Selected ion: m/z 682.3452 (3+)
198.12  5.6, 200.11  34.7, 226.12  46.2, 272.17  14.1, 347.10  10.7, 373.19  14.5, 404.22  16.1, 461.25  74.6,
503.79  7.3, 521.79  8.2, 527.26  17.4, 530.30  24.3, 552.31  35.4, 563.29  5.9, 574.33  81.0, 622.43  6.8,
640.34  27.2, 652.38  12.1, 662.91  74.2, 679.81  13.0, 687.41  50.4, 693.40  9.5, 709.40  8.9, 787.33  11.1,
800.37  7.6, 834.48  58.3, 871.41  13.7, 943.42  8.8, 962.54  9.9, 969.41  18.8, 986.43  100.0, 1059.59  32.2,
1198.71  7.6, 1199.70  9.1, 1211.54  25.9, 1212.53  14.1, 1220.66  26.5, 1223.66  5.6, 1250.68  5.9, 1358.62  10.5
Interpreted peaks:
- 404.22: y4
- 461.25: y5 +G
- 574.33: y6 +I
- 687.41: y7 +I
- 834.48: y8 +F
- 962.54: y9 +Q
- 1059.59: y10 +P
- 530.30: y10(2+)
- 200.11: b1 +[Carbamyl]-R
- 527.26: b4 +PTE
- 640.34: b5 +I
- 800.37: b6 +C[Carbamidomethyl]
- 871.41: b7 +A
- 986.43: b8 +D
- 1211.54: b10 +PQ
- 1358.62: b11 +F
- 679.81: b11(2+)
- 521.79: y10-NH3(2+)
- 969.41: b8-NH3
- 198.12: int PQ-CO
- 226.12: int PQ
- 347.10: int C[Carbamidomethyl]AD
- 373.19: int PQF
Proposed peptide: [Carbamyl]-RPTEIC[Carbamidomethyl]ADPQFIIGGATR - 99%
Mods: carbamylation on the N-terminus and carbamidomethylation on C6
Mass error: -1.1 ppm
Explained intensity: 73%
Protein match: Calpain-2 catalytic subunit (CAPN2, P17655)
Protein positions: 77-94
Observed mass: 2044.014 Da
Order not shown by the fragments: P2-E4, G15-R18

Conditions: Sample species: Homo sapiens. Recorded for this sample: strain: BT-474; material: cultured breast cancer cells; extract: full proteome, hydrophilic strong anion exchange fractionation; fraction: 4. The enzyme used for digestion was trypsin. Fragmentation type: HCD.